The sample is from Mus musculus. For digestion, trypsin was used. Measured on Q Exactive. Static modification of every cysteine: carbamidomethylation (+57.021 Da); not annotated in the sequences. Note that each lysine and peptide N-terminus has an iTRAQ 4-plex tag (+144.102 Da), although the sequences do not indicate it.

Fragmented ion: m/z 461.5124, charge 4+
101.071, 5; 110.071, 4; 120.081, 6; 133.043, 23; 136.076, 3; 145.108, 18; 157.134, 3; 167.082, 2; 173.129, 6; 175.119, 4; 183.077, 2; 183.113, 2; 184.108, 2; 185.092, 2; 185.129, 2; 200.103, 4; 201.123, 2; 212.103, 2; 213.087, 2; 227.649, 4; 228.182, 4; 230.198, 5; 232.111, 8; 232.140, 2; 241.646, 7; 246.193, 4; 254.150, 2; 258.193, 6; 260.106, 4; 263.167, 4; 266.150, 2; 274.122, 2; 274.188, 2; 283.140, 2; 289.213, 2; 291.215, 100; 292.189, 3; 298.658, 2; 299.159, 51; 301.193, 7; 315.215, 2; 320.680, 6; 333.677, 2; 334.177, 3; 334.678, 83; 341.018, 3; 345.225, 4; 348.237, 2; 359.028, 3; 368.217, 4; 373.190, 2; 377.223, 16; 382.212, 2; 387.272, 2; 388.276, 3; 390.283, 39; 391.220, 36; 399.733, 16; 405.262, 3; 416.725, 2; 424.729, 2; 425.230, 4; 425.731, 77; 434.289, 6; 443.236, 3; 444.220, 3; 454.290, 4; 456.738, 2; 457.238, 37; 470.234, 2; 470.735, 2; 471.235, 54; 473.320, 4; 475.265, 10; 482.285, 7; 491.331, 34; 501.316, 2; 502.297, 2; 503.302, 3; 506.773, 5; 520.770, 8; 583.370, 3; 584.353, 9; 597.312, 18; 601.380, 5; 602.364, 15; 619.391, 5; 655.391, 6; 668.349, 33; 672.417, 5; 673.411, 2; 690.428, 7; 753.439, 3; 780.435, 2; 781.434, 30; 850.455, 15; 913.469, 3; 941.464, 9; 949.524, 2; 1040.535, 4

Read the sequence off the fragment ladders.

For the precursor at m/z 461.5124 in charge state 4+, the neutral mass is 1842.020 Da.

y ladder from the C-terminus, baseline water + proton = 19.018:
y1 291.215: +272.197 = K(+144.10)
y2 390.283: +99.068 = V
y3 491.331: +101.048 = T
y4 619.391: +128.060 = Q
y5 690.428: +71.037 = A
Final y -> MH+: 1152.60 = an unassigned stretch

b ladder as read from the N-terminus, with a proton (1.007) as the base:
b1 232.140: +231.133 = S with the terminal +144.10
b2 345.225: +113.085 = L/I
b3 482.285: +137.060 = H
b4 597.312: +115.027 = D
b5 668.349: +71.037 = A
b6 781.434: +113.085 = L/I
b7 941.464: +160.030 = C(+57.02)
b8 1040.535: +99.071 = V

Given the precursor mass, the b ion at 1040.535 and the y ion at 690.428 break bonds that are 113.07 apart: L/I

Record: peptide SLHDALCVLAQTVK, matched; mass 1842.028 Da, calculated. The steps do not tell L from I, so the letters chosen there are not shown by the ladders.

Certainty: very strong, 99%
Peak annotations: 101.071 immonium Q, 110.071 immonium H, 133.043 immonium C(cam), 145.108 intact tag, 157.134 internal AL-CO, 173.129 internal TV-CO, 183.113 internal TV-H2O, 185.129 internal AL, 200.103 internal AQ, 201.123 internal TV, 232.111 internal CV-CO, 232.140 b1, 241.646 b3(2+), 260.106 internal CV, 274.122 internal LC, 274.188 y1-NH3, 291.215 y1, 299.159 b4(2+), 301.193 y4-H2O(2+), 334.678 b5(2+), 345.225 b2, 373.190 internal LCV, 382.212 b6-H2O(2+), 390.283 y2, 391.220 b6(2+), 454.290 a3, 471.235 b7(2+), 473.320 y3-H2O, 482.285 b3, 491.331 y3, 520.770 b8(2+), 597.312 b4, 601.380 y4-H2O, 602.364 y4-NH3, 619.391 y4, 668.349 b5, 672.417 y5-H2O, 690.428 y5, 753.439 a6, 781.434 b6, 913.469 a7, 941.464 b7, 1040.535 b8